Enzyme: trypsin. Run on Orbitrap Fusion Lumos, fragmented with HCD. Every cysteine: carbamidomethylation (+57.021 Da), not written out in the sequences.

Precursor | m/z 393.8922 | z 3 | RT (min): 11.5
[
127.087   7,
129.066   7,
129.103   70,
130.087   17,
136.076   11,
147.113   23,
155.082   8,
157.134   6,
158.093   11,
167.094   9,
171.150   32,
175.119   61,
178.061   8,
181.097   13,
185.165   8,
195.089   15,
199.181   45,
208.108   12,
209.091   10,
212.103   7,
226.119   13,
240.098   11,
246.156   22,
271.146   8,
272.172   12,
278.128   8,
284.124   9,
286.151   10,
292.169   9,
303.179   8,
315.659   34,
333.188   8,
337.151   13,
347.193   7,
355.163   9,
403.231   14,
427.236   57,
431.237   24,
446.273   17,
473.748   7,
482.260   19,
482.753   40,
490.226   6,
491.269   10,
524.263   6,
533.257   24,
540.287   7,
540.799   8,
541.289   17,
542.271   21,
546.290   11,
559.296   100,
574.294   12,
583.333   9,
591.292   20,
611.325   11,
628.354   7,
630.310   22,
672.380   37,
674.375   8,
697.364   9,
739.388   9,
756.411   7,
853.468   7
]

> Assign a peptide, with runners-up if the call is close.
VVQPQAERPR
ID confidence: 99%
Alternatives: n/a

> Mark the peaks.
175.119 = y1 +R, 272.172 = y2 +P, 628.354 = y5 +AER, 756.411 = y6 +Q, 853.468 = y7 +P, 427.236 = y7 2+, 491.269 = y8 2+ +Q, 540.799 = y9 2+ +V, 158.093 = y1-NH3, 540.287 = y4-NH3, 611.325 = y5-NH3, 739.388 = y6-NH3, 482.260 = y8-H2O 2+, 482.753 = y8-NH3 2+, 171.150 = a2

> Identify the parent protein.
Protein translocase subunit SecA (secA, Q2RLX5), residues 841 to 850; the same sequence is also encoded elsewhere (other genes: 1).